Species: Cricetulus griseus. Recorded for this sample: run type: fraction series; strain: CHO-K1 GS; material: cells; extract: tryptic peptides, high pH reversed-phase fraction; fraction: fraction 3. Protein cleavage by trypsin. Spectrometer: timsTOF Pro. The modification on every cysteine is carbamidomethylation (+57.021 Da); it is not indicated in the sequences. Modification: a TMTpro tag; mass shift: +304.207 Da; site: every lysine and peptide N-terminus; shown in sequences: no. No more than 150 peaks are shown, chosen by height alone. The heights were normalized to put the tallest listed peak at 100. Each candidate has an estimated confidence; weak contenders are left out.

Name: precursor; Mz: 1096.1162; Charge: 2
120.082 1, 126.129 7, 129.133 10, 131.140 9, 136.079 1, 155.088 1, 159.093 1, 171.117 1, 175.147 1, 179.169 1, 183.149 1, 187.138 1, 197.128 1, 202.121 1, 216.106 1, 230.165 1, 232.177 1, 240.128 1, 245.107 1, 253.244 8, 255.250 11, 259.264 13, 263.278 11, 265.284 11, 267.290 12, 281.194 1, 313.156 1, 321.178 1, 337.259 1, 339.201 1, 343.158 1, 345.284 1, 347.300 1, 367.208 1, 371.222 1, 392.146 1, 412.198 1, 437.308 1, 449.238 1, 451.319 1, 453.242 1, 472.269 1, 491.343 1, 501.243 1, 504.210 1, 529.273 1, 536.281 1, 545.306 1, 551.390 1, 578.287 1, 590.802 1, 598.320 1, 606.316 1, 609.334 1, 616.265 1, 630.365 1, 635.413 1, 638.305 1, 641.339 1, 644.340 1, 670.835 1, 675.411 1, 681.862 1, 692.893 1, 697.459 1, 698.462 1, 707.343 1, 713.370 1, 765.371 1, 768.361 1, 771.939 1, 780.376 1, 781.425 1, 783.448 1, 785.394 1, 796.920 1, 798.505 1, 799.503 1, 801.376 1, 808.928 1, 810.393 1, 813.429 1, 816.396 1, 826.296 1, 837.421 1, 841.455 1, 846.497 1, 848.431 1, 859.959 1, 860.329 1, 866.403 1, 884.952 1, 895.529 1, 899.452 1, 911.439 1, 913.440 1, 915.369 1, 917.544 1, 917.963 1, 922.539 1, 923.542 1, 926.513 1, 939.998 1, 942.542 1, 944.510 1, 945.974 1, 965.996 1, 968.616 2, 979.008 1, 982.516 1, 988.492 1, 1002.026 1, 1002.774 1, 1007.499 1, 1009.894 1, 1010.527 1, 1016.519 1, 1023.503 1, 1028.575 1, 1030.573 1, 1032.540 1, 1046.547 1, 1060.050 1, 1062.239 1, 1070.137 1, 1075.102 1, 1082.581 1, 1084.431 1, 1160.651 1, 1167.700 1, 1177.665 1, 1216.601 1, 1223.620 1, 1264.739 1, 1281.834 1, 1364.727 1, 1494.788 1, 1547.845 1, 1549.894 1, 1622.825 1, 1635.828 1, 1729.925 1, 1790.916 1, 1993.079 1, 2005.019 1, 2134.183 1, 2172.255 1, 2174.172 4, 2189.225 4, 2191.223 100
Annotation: y(1) +K 451.319, y(3) +FV 697.459, y(4) +T 798.505, y(6) +GI 968.616, y(8) +AQ 1167.700, b(4) 810.393, b(5) +T 911.439, b(8) +IAQ 1223.620, b(11) +GIT 1494.788, b(6)-NH3 1007.499, p 2191.223, imm F 120.082, tag reporter 126.129, tag reporter 129.133, tag reporter 131.140, y(3) M+1 698.462, y(4) M+1 799.503
Interpretation: NFEDTIAQGITFVK
Certainty: 60%
Alternative assignments: none